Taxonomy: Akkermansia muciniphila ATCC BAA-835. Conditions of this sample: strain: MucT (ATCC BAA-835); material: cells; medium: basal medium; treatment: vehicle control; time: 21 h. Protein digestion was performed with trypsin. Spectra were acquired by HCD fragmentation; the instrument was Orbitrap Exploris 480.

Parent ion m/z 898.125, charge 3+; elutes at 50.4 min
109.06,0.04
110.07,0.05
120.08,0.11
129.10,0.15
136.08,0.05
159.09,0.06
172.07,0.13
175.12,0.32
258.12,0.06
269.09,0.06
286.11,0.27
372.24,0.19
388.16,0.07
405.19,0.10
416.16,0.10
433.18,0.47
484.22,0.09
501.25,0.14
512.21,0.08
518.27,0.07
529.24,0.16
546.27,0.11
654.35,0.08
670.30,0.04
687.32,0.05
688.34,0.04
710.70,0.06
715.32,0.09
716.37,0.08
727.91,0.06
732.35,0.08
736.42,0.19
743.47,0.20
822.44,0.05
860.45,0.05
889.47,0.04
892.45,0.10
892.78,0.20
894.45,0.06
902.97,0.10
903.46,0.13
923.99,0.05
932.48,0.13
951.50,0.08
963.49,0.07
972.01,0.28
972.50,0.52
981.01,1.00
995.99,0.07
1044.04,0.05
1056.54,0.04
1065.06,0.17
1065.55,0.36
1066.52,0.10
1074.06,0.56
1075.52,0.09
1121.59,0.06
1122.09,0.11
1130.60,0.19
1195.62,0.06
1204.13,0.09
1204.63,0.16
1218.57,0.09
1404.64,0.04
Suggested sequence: NGNFIWPGYGDNMRVLDWILRR [good]
Elemental formula: C123H182N36O31S | Theoretical neutral mass: 2691.3492 Da | Intensity explained: 76% | Backbone bonds with an ion: 10 of 21 | Protein: Phosphoenolpyruvate carboxykinase [GTP] (pckG, B2URF0) | Residues: 509-530 | Protein's organism: Akkermansia muciniphila | Observed mass: 2691.353 Da | Stretches of unproven order: N1-G2, G8-Y9, G10-D11, N12-D17, W18-R21
Annotation: 120.08 -> Imm-F; 136.08 -> Imm-Y; 159.09 -> Imm-W; 172.07 -> b2; 175.12 -> y1; 258.12 -> a3; 269.09 -> b3-NH3; 286.11 -> b3; 372.24 -> y5^2; 405.19 -> a4; 416.16 -> b4-NH3; 433.18 -> b4; 518.27 -> a5; 529.24 -> b5-NH3; 546.27 -> b5; 715.32 -> b6-NH3; 727.91 -> y11-NH3^2; 732.35 -> b6; 736.42 -> y11^2; 743.47 -> y5; 822.44 -> y13^2; 892.45 -> precursor-NH3^3; 892.78 -> precursor-NH3^3 13C; 932.48 -> y15^2; 972.01 -> y16-H2O^2; 972.50 -> y16-NH3^2; 981.01 -> y16^2; 1065.55 -> y17-NH3^2; 1074.06 -> y17^2; 1121.59 -> y18-H2O^2; 1122.09 -> y18-NH3^2; 1130.60 -> y18^2; 1195.62 -> y19-NH3^2; 1204.13 -> y19^2; 1204.63 -> y19^2 13C